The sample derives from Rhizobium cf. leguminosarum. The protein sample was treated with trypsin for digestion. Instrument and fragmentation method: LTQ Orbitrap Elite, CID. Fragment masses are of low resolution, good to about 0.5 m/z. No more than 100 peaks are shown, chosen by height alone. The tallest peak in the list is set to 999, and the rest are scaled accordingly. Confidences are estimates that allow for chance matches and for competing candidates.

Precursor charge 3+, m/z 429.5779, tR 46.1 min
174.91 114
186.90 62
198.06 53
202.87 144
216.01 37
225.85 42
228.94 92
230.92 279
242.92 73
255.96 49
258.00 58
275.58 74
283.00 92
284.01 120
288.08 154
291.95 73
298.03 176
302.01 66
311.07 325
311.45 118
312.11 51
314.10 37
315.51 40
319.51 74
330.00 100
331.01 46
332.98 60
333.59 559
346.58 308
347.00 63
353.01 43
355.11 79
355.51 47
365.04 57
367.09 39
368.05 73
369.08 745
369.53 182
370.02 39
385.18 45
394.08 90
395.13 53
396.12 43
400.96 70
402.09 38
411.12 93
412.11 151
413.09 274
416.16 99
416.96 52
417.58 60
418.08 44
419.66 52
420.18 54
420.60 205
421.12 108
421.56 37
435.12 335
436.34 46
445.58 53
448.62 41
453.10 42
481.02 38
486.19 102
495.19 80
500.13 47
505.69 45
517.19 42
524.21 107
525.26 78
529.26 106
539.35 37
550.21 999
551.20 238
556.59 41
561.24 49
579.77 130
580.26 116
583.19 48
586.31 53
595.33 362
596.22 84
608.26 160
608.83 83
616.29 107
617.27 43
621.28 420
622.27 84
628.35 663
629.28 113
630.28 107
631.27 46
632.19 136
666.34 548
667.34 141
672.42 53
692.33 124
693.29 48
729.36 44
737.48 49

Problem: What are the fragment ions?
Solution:
m/z 288.08: y2
m/z 435.12: y3
m/z 550.21: y4
m/z 621.28: y5
m/z 311.07: y5(2+)
m/z 692.33: y6
m/z 346.58: y6(2+)
m/z 579.77: y11(2+)
m/z 608.26: y12(2+)
m/z 314.10: b4
m/z 411.12: b5
m/z 524.21: b6
m/z 595.33: b7
m/z 298.03: b7(2+)
m/z 666.34: b8
m/z 333.59: b8(2+)
m/z 369.08: b9(2+)
m/z 596.22: b7+i
m/z 622.27: y5+i
m/z 667.34: b8+i
m/z 693.29: y6+i

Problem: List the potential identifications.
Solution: AGGKPLAAADFLR (99%)

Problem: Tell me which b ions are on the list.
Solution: b4, b5, b6, b7, b8 and b9.